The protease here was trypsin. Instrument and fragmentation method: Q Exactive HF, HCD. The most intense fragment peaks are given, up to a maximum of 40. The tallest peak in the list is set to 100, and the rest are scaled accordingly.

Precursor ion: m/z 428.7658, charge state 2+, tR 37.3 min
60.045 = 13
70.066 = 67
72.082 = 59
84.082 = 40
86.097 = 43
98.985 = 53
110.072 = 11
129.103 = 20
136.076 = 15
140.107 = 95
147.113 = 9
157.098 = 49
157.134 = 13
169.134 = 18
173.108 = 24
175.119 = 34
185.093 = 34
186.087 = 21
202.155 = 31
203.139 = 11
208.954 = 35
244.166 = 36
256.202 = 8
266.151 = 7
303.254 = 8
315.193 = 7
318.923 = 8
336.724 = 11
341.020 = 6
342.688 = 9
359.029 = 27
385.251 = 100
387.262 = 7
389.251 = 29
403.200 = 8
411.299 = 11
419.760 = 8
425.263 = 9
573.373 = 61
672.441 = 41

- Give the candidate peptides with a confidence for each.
  SPVK(prop)TIR [90%]

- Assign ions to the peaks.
  y1 at 175.119 | y3 at 389.251 | y4 at 573.373 | y5 at 672.441 | y5^2 at 336.724 | y6^2 at 385.251 | b2 at 185.093 | b3-H2O at 266.151 | a1 at 60.045 | a2 at 157.098 | prec-H2O^2 at 419.760 | P immonium at 70.066 | V immonium at 72.082 | L/I immonium at 86.097

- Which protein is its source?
  Casein kinase II subunit beta (CSNK2B, P67870), residues 209 to 215.

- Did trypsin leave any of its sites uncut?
  No site was missed.